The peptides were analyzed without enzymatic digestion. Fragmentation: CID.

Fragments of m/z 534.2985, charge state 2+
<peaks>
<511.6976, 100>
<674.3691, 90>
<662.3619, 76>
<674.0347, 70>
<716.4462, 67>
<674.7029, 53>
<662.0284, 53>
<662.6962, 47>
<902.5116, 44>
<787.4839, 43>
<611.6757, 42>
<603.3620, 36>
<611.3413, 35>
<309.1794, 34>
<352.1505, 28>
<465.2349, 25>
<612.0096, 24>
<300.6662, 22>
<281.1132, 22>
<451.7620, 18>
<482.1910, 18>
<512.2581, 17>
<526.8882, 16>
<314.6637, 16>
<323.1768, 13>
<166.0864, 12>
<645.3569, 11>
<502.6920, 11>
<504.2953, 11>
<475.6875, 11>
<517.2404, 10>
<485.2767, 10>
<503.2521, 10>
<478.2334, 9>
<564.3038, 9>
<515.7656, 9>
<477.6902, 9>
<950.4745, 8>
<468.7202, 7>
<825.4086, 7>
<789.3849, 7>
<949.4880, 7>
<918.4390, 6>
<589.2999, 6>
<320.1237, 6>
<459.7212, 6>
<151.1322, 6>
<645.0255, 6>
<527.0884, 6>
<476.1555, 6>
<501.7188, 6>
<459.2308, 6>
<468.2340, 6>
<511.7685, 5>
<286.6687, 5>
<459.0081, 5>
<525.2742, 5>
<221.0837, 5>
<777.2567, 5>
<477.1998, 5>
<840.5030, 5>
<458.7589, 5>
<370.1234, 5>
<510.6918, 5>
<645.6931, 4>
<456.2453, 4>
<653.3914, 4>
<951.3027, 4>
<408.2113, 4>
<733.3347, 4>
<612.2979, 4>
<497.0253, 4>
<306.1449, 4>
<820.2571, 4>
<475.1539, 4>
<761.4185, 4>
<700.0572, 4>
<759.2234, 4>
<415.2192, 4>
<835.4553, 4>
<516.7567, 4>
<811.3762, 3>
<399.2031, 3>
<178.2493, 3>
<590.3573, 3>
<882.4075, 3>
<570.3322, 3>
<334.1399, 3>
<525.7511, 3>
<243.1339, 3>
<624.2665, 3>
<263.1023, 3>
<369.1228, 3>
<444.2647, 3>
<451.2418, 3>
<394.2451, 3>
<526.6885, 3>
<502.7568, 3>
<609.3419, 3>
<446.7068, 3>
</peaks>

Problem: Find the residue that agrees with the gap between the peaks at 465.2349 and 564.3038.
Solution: The match is valine (V): gap 99.0689, residue mass 99.0684.

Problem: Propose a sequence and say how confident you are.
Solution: {"SRFIVIADF": "high, 99%"}

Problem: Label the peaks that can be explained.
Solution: 166.0864 y1; 281.1132 y2; 352.1505 y3; 465.2349 y4; 564.3038 y5; 504.2953 b4; 603.3620 b5; 716.4462 b6; 787.4839 b7; 394.2451 b7^2+; 902.5116 b8; 451.7620 b8^2+; 263.1023 y2-H2O; 334.1399 y3-H2O